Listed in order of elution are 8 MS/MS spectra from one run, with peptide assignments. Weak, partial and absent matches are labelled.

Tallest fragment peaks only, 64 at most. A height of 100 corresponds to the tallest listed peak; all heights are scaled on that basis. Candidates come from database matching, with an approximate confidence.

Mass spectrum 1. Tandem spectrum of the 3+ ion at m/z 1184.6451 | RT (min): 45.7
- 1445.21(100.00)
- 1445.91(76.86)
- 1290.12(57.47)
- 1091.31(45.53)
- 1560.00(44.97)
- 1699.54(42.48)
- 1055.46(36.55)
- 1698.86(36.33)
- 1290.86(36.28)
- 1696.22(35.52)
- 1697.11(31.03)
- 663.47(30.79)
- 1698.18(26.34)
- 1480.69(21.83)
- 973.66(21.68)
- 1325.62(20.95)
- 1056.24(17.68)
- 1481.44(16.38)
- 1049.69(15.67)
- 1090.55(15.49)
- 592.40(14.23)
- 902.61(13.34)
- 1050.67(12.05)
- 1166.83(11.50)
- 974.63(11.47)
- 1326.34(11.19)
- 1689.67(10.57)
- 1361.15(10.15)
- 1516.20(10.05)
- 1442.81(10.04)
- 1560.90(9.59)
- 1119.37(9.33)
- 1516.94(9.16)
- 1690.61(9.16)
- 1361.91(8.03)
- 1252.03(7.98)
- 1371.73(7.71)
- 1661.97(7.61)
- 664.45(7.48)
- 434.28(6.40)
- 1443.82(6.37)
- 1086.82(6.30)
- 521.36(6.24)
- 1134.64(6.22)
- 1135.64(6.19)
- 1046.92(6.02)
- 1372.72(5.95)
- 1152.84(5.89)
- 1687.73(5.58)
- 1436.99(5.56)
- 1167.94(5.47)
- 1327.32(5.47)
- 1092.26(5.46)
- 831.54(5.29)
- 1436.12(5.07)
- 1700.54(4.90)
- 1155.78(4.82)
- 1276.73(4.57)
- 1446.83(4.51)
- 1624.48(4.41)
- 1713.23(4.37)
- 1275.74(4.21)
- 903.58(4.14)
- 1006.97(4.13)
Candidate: [TMTpro]-ESAAPAAAPTAEAPPPSVVTRPEPQ[Deamidated]ALPSPAIR
P(correct): 35%
Lower-ranked matches: other (confidence 65%)
Measured neutral mass: 3550.913 Da
Matched peaks:
- y10, 1050.67
- y12, 1276.73
- y20^2, 1055.46
- y21^2, 1091.31
- y22^2, 1155.78
- y25^2, 1290.12
- y26^2, 1325.62
- y27^2, 1361.15
- y29^2, 1445.21
- y30^2, 1480.69
- y31^2, 1516.20
- y32^2, 1560.00
- b1, 434.28
- b2, 521.36
- b3, 592.40
- b4, 663.47
- b6, 831.54
- b7, 902.61
- b8, 973.66
- b12, 1371.73
- b13, 1442.81
- b23^2, 1252.03
- b32^2, 1689.67
- b4 13C, 664.45
- b7 13C, 903.58
- b8 13C, 974.63
- b12 13C, 1372.72
- b13 13C, 1443.82

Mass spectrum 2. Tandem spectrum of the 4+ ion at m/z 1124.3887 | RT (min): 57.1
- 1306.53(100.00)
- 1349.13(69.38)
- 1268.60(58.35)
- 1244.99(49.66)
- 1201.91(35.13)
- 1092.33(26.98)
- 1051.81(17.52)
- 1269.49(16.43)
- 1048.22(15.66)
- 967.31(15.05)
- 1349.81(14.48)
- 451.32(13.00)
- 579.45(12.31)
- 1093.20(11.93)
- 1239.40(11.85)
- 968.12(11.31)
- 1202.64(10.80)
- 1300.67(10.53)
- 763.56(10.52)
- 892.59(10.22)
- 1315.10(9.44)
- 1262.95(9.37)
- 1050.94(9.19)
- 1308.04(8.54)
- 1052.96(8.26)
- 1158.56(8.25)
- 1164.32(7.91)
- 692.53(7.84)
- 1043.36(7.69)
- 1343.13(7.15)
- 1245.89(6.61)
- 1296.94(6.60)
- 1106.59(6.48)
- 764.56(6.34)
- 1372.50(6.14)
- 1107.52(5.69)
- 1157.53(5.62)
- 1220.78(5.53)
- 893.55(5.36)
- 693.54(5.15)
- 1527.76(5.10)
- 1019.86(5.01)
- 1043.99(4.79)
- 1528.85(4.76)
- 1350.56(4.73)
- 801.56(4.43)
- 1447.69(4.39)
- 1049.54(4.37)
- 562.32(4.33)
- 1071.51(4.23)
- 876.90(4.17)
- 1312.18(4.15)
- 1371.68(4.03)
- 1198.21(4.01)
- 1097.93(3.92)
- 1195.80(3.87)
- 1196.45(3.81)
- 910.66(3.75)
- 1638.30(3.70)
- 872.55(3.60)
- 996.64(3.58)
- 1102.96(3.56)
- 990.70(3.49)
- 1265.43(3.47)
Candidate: [TMTpro]-K[TMTpro]K[TMTpro]PTPIQ[Deamidated]LNPAPDGSAVNGTSSAETNLEALQK[TMTpro]
P(correct): 40%
Lower-ranked matches: [TMTpro]-K[TMTpro]K[TMTpro]PTPIQLNPAPDGSAVNGTSSAETNLEALQK[TMTpro] selected as M+1 (confidence 20%); [TMTpro]-K[TMTpro]K[TMTpro]PTPIQLN[Deamidated]PAPDGSAVNGTSSAETNLEALQK[TMTpro] (confidence 15%); [TMTpro]-K[TMTpro]K[TMTpro]PTPIQLNPAPDGSAVN[Deamidated]GTSSAETNLEALQK[TMTpro] (confidence 15%)
Measured neutral mass: 4493.526 Da
Matched peaks under the best match:
- y1, 451.32
- y2, 579.45
- y3, 692.53
- y4, 763.56
- y5, 892.59
- y8, 1220.78
- y9, 1349.81
- b8^2, 910.66
- b11^2, 1051.81
- b16^2, 1265.43
- b17^2, 1315.10
- b24^3, 1092.33
- b27^3, 1201.91
- b28^3, 1244.99
- b29^3, 1268.60
- b31^3, 1349.13
- y2-NH3, 562.32
- b30^3 or b17-NH3^2, 1306.53
- y4 13C, 764.56
- y5 13C, 893.55

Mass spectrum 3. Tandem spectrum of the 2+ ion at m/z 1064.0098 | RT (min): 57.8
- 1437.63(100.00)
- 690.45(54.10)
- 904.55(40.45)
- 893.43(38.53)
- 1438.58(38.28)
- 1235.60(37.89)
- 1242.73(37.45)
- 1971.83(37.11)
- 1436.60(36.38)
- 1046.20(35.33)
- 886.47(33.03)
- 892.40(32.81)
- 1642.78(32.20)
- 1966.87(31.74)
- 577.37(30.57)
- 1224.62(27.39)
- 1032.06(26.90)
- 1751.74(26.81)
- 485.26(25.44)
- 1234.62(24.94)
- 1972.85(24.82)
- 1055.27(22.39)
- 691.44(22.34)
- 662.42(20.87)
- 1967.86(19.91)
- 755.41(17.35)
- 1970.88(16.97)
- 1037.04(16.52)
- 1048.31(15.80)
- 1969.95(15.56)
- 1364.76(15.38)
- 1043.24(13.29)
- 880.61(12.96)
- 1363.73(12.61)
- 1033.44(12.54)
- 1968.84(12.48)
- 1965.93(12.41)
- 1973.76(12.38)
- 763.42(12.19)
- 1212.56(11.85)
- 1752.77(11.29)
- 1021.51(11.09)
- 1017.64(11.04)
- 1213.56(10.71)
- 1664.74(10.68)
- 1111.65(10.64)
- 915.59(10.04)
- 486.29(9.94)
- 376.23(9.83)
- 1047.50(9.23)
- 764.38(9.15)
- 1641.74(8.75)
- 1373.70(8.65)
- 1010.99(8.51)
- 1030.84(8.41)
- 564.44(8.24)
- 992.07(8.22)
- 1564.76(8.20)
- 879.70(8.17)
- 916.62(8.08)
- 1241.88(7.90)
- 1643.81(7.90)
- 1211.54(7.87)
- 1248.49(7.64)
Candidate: [TMTpro]-ASGGLPQ[Deamidated]FGDEYDFYR
P(correct): 70%
Lower-ranked matches: [TMTpro]-ASGGLPQFGDEYDFYR selected as M+1 (confidence 15%); other (confidence 15%)
The extra dalton could be deamidation or an isotope peak.
Measured neutral mass: 2126.005 Da
Matched peaks under the best match:
- y3, 485.26
- y5, 763.42
- y6, 892.40
- y9, 1211.54
- y11, 1437.63
- y14, 1664.74
- y15, 1751.74
- b1, 376.23
- b4, 577.37
- b5, 690.45
- b10, 1235.60
- b11, 1364.76
- b13, 1642.78
- y8-NH3, 1047.50
- a5, 662.42
- parent-H2O^2, 1055.27
- y3 13C, 486.29
- b5 13C, 691.44
- y11 13C, 1438.58
- b13 13C, 1643.81
- y15 13C, 1752.77

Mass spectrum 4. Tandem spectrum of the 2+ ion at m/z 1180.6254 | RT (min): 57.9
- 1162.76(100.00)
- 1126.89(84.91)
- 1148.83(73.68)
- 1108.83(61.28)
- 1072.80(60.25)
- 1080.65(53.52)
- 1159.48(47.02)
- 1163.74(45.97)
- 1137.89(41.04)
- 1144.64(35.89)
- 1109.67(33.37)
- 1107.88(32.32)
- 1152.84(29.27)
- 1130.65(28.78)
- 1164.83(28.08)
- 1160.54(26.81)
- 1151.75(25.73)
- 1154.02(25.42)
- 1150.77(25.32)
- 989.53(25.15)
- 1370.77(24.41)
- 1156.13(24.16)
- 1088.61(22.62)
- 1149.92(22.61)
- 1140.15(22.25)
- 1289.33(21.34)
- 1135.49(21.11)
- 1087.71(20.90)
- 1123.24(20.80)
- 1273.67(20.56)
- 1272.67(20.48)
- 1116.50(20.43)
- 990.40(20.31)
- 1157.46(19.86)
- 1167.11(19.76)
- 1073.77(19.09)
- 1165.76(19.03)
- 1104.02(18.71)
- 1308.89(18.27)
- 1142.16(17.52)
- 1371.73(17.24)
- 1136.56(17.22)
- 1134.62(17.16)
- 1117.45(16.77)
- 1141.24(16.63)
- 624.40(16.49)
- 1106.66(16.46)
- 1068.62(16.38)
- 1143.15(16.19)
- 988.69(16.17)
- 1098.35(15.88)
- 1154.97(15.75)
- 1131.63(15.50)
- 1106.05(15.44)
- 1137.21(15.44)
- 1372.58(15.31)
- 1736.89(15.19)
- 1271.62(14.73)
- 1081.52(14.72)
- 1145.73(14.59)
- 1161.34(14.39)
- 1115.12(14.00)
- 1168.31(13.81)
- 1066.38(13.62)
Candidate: no confident match
Measured neutral mass: 2359.236 Da

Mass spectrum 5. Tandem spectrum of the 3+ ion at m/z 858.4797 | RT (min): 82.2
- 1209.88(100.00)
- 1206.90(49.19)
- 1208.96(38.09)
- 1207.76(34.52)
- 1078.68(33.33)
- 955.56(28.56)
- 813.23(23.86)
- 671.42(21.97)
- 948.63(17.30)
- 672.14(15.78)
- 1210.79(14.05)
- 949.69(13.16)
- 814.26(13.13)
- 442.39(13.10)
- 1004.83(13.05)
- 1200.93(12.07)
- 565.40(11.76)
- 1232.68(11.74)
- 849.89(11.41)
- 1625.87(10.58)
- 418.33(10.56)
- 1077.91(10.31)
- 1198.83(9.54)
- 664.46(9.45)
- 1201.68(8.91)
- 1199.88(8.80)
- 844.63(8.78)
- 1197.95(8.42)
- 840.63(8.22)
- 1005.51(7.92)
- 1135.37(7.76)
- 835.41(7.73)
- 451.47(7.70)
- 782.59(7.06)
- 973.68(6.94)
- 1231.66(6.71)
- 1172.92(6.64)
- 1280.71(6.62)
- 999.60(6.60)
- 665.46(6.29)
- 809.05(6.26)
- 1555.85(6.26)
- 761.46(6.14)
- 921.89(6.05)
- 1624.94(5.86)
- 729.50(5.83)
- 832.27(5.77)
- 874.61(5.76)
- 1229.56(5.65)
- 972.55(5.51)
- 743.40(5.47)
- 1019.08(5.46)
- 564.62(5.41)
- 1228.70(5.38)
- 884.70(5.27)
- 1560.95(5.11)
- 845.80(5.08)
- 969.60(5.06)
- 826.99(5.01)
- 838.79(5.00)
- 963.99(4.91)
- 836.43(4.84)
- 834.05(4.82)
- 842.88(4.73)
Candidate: [TMTpro]-LFVGN[Deamidated]LPADITEDEFK[TMTpro]R
P(correct): 75%
Lower-ranked matches: [TMTpro]-LFVGNLPADITEDEFK[TMTpro]R selected as M+1 (confidence 10%); other (confidence 15%)
Measured neutral mass: 2572.417 Da
Matched peaks under the best match:
- y7, 1228.70
- y8^2, 671.42
- y11, 1624.94
- y11^2, 813.23
- y14^2, 955.56
- y15^2, 1004.83
- y16^2, 1078.68
- b1, 418.33
- b2, 565.40
- b3, 664.46
- b9, 1232.68

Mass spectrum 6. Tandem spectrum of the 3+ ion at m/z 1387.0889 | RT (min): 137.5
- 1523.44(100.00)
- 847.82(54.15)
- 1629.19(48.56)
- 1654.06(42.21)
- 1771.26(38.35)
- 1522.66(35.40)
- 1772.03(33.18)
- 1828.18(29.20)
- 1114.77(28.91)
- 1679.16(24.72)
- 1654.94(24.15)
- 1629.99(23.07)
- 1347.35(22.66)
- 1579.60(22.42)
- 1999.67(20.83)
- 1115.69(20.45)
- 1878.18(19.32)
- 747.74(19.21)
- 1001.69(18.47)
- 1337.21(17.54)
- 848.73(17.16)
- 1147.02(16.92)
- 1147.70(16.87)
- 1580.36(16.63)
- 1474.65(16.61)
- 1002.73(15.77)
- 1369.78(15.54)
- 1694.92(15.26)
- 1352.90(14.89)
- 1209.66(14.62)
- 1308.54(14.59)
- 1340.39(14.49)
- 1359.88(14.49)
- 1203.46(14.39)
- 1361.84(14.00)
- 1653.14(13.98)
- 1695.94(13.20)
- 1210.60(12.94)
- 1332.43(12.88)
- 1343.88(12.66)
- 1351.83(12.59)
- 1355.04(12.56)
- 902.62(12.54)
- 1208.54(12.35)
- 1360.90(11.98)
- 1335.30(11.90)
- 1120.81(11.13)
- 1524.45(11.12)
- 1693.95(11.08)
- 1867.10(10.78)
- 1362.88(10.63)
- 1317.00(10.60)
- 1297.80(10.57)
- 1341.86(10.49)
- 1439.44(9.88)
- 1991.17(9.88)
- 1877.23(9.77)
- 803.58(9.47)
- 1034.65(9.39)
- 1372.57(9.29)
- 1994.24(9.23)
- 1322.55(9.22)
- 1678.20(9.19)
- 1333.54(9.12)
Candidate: [TMTpro]-TVLGQVVLPGEELLLPEQEDAEGPGGAVERPLSLN[Deamidated]AR selected as M+1
P(correct): 50%
Lower-ranked matches: [TMTpro]-TVLGQVVLPGEELLLPEQ[Deamidated]EDAEGPGGAVERPLSLNAR selected as M+1 (confidence 40%); other (confidence 10%)
Measured neutral mass: 4158.245 Da (M+1 peak)
Matched peaks under the best match:
- y17, 1694.92
- y17^2, 847.82
- y22^2, 1147.02
- y23^2, 1203.46
- y25^2, 1317.00
- y28^2, 1474.65
- y29^2, 1522.66
- y30^2, 1579.60
- y31^2, 1629.19
- y34^2, 1771.26
- y36^2, 1877.23
- b5, 803.58
- b6, 902.62
- b7, 1001.69
- b8, 1114.77
- y11-NH3, 1209.66
- b8 13C, 1115.69
- y11-NH3 13C, 1210.60
- y17 13C, 1695.94

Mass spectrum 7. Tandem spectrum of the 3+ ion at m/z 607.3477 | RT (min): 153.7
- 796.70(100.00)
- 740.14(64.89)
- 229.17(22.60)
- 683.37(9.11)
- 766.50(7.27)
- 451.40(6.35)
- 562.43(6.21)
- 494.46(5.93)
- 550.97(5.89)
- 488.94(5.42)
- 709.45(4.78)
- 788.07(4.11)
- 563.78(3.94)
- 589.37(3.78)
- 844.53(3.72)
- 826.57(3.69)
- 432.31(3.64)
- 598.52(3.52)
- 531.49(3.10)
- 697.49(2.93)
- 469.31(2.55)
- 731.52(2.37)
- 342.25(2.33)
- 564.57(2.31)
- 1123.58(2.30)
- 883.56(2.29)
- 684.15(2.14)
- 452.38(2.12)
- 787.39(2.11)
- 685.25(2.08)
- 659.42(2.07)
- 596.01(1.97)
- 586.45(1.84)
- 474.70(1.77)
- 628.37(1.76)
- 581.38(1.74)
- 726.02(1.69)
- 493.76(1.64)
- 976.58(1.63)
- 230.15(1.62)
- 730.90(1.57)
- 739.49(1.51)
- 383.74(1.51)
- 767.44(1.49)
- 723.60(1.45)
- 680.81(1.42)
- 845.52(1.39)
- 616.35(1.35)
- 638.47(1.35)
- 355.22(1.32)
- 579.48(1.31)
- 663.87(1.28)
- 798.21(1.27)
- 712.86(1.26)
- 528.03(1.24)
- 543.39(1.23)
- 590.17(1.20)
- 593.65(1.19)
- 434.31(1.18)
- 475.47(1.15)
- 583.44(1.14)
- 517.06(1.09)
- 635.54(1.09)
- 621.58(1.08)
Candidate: [TMTpro]-EFGAGPLFNQILPL
P(correct): 90%
Elemental formula: C81[13C]7H135N17[15N]2O22
Mass error: +0.4 ppm
Measured neutral mass: 1819.021 Da
Matched peaks:
- y2, 229.17
- y3, 342.25
- y6, 697.49
- y7, 844.53
- b4, 709.45
- b5, 766.50
- b7, 976.58
- b7^2, 488.94
- b8, 1123.58
- b8^2, 562.43
- b10^2, 683.37
- b11^2, 740.14
- b12^2, 796.70
- b5 13C, 767.44

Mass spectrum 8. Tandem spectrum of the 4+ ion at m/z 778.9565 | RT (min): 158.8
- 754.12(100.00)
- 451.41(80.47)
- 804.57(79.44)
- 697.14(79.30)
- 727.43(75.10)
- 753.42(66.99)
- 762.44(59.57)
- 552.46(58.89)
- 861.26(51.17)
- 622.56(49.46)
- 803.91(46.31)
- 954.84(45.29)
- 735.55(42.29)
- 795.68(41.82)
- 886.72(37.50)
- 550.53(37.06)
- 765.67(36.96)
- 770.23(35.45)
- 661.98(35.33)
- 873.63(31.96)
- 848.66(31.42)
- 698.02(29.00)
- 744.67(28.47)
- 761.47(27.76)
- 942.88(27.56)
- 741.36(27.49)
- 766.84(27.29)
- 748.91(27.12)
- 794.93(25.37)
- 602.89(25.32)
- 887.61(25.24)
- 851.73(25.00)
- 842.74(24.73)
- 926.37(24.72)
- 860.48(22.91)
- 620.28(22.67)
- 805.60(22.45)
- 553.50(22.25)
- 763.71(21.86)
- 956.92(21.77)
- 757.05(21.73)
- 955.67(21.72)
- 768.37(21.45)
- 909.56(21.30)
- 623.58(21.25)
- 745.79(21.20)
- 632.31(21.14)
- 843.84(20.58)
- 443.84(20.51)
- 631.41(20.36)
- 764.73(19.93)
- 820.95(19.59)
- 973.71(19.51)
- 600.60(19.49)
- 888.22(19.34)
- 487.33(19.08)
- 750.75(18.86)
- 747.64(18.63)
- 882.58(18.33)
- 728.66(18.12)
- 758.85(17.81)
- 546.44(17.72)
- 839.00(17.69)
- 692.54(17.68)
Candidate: [TMTpro]-GAILNISSGSGMLPVPLLTIYSATK[TMTpro] selected as M+1
P(correct): 99%
Elemental formula: C129[13C]14H241N29[15N]4O40S
Measured neutral mass: 3111.797 Da (M+1 peak)
Matched peaks:
- y1, 451.41
- y2, 552.46
- y5, 873.63
- y12^2, 803.91
- y14^2, 926.37
- y15^2, 954.84
- b3, 546.44
- b6, 886.72
- b7, 973.71
- b12^2, 697.14
- b13^2, 753.42
- b17^2, 956.92
- y4-H2O, 692.54
- b15^2 or y13-H2O^2, 851.73
- y2 13C, 553.50
- b6 13C, 887.61

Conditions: The specimen is from Homo sapiens. HEK293T cells were subjected to Torin1 treatment or withdrawal of single amino acids, and newly synthesized proteins were labelled with azidohomoalanine, enriched on streptavidin and quantified by TMTpro 16plex. Sample details: strain: HEK293T; material: cultured cells; extract: AHA-labelled newly synthesized proteins, streptavidin enrichment. Peptides were produced with trypsin as the protease. The instrument was Orbitrap Fusion Lumos, and the fragmentation method was CID. Fragments were measured at unit resolution, so match them within 0.5 m/z.